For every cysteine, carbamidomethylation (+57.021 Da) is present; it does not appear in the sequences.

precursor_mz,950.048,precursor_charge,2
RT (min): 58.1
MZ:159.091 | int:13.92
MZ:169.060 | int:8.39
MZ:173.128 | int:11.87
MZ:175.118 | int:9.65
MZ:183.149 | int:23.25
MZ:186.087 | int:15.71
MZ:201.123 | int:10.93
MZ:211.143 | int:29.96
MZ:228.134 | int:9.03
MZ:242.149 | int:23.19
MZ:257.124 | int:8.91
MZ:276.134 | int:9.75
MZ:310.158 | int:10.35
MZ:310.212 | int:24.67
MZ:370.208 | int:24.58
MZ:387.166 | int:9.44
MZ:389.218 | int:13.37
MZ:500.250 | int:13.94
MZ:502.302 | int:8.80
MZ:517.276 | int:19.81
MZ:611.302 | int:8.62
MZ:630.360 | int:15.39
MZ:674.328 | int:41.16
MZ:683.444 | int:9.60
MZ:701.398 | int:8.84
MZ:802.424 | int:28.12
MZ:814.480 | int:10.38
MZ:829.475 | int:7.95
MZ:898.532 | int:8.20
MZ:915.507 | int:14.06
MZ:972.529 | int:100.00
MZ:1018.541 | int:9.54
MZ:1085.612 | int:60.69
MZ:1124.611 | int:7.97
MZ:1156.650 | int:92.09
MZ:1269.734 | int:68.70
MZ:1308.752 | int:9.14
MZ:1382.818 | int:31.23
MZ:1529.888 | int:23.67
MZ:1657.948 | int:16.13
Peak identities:
| m/z | ion |
|---|---|
| 175.118 | y1 +R |
| 674.328 | y5 |
| 802.424 | y6 +K |
| 915.507 | y7 +I |
| 972.529 | y8 +G |
| 1085.612 | y9 +I |
| 1156.650 | y10 +A |
| 1269.734 | y11 +L |
| 1382.818 | y12 +L |
| 1529.888 | y13 +F |
| 1657.948 | y14 +Q |
| 829.475 | y14++ |
| 242.149 | b2 +IQ |
| 370.208 | b3 +Q |
| 517.276 | b4 +F |
| 630.360 | b5 +L |
| 814.480 | b7 +LA |
| 500.250 | b4-NH3 |
| 257.124 | QQ internal |
| 276.134 | QF internal |
| 389.218 | QFL internal |
| 502.302 | QFLL internal |
Putative peptide: IQQFLLAIGIKPECLR (almost certain, 99%)
Intensity explained: 74%
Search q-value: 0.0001
Protein match: Glycine--tRNA ligase (GlyRS, Q9VUK8)
Protein positions: 445-460
Organism: Drosophila melanogaster
Measured neutral mass: 1898.081 Da
Order taken from the database: I1-Q2, P12-L15

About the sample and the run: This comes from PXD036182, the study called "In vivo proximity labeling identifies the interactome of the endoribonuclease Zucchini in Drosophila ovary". Sample source (organism): Drosophila melanogaster. Sample details: material: ovary; genotype: transgenic Zucchini-TurboID; treatment: bait: Zucchini-TurboID; extract: streptavidin-enriched biotinylated peptides. Enzymatic digestion was performed using trypsin. The fragmentation method was HCD, and the measurements were made on Orbitrap Eclipse.